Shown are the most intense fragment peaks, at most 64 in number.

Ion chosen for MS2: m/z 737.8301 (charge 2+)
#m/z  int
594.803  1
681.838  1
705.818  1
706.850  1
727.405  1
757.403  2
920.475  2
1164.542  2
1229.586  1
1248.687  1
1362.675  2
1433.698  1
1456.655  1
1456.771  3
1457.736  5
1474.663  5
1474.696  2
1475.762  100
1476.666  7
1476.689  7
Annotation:
* 1164.542 = y10
* 757.403 = y7
* 920.475 = y8
Peptide candidates:
1) YM(ox)DEYGEDIPVK (good)
Mods: oxidation on M2
Precursor error: +8.3 ppm
Cleavages seen: 3 of 11
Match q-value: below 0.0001
Protein match: Dihydroorotase (D1632_04450, A0A3M7LFV7)
Protein's organism: Chryseobacterium nematophagum
Precursor neutral mass: 1473.646 Da
Order not shown by the fragments: Y1-M2, D3-E4, G6-K12

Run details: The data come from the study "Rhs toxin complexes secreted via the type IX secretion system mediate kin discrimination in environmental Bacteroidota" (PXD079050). The biological material was derived from Chryseobacterium nematophagum. The sample: material: culture supernatant (secreted proteins); time: overnight culture; extract: TCA precipitation. enzyme=trypsin. Acquisition instrument: timsTOF HT.